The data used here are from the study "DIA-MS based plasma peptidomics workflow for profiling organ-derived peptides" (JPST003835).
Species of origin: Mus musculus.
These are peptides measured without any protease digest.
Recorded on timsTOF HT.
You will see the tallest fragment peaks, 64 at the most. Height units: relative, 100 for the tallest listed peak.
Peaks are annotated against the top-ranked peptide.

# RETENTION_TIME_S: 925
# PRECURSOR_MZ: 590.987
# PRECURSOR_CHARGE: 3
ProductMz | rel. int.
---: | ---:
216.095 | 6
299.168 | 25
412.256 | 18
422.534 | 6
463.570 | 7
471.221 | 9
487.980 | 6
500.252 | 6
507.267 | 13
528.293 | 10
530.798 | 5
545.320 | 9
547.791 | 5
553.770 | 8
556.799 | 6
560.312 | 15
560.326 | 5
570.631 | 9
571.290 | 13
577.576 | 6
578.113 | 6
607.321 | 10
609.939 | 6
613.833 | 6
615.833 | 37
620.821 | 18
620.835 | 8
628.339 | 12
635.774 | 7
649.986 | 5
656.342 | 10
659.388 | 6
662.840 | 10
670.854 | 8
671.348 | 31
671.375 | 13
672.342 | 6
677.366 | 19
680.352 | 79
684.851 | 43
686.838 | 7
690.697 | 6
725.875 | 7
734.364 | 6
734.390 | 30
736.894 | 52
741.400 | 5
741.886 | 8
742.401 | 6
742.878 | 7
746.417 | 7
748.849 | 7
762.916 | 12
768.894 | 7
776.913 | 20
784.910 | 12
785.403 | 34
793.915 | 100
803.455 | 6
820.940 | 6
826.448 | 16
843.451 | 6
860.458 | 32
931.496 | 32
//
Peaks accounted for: y5+ = 560.312, y6+ = 659.388, y7+ = 746.417, y8+ = 860.458, y9+ = 931.496, y12++ = 615.833, y13++ = 680.352, y14++ = 736.894, y15++ = 793.915, b3+ = 299.168, b4+ = 412.256, b14++ = 741.400, b15++ = 776.913, b16++ = 826.448, y12-NH3++ = 607.321, y13-H2O++ = 671.348, y15-H2O++ = 784.910, y15-NH3++ = 785.403, int NIEN = 471.221
Assignment: AINIENGKANSVRNAVT, 0.99
Modified residues: none
Monoisotopic mass: 1769.9384 Da
Matched intensity: 56%
Cleavages seen: 12 of 16
Organism: Mus musculus